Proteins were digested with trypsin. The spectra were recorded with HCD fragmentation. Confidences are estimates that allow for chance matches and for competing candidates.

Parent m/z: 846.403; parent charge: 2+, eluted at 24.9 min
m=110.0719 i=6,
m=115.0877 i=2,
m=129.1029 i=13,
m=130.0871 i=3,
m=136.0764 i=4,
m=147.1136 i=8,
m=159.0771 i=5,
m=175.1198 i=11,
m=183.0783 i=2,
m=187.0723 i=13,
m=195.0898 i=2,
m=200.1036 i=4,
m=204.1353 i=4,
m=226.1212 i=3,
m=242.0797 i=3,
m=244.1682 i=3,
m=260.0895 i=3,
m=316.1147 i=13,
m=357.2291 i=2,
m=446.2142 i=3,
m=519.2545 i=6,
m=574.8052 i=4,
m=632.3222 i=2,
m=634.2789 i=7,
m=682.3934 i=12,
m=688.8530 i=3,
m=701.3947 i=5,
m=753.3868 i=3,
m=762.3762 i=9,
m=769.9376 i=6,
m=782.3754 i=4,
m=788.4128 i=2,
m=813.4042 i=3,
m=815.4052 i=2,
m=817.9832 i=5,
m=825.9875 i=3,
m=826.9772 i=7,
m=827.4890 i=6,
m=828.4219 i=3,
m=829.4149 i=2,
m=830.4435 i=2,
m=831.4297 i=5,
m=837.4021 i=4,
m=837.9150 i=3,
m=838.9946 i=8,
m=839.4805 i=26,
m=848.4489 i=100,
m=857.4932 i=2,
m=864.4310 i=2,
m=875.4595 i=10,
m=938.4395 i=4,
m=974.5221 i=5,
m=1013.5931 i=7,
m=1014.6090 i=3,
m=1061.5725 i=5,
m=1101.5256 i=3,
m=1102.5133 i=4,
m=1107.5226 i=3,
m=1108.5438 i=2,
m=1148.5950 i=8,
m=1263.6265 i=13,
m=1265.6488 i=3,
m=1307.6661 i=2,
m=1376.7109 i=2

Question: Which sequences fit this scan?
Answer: GEEIDSSVIKDEQSR
Posterior probability: 90%
Other contenders: none found

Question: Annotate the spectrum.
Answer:
1263.6265 → y11
187.0723 → b2
316.1147 → b3
175.1198 → y1
875.4595 → y7
762.3762 → y6
1148.5950 → y10
634.2789 → y5
519.2545 → y4
974.5221 → y8
1061.5725 → y9
159.0771 → a2
837.4021 → p-H2O++
574.8052 → y10++
688.8530 → y12++
753.3868 → y13++
632.3222 → y11++
1376.7109 → y12

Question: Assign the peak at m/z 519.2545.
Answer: m/z 519.2545 is y4: the last 4 residues (EQSR), charge 1+.

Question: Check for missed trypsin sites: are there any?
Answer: 1 missed: after K10.

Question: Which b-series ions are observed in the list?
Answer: b2 and b3.